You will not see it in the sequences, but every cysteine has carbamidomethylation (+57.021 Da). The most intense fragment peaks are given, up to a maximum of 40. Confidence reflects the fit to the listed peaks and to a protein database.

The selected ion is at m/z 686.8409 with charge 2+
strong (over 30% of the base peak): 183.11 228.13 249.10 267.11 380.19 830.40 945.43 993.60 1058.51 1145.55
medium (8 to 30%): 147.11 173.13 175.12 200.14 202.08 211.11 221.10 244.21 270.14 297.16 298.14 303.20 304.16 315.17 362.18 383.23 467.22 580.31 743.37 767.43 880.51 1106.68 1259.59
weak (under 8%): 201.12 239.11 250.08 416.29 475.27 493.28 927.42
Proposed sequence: LNSLDSYLYER
Est. probability: 99%
Molecular formula: C61H93N15O21; Intensity explained: 63%; Cleavages seen: 10 of 10; Protein: UDP-glucose:glycoprotein glucosyltransferase, putative (EHI_015280, C4M0W6); Order not shown by the fragments: none
Ions assigned: 173.13 int. SL-CO; 175.12 y1; 183.11 int. SL-H2O; 200.14 a2; 201.12 int. SL; 202.08 int. NS; 211.11 b2-NH3; 228.13 b2; 297.16 b3-H2O; 298.14 b3-NH3; 304.16 y2; 315.17 b3; 467.22 y3; 580.31 y4; 743.37 y5; 830.40 y6; 927.42 y7-H2O; 945.43 y7; 1058.51 y8; 1145.55 y9; 1259.59 y10
Looks chimeric with: EHILLSYTLGVK, charge 2, m/z 686.90; its peaks: 147.11 y1; 267.11 b2; 303.20 y3; 380.19 b3; 416.29 y4; 493.28 b4; 767.43 y7; 880.51 y8; 993.60 y9; 1106.68 y10

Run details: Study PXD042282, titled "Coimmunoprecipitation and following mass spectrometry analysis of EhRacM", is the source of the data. Derived from Entamoeba histolytica HM-1:IMSS. The proteins underwent trypsin digestion. Spectra from Orbitrap Fusion Lumos.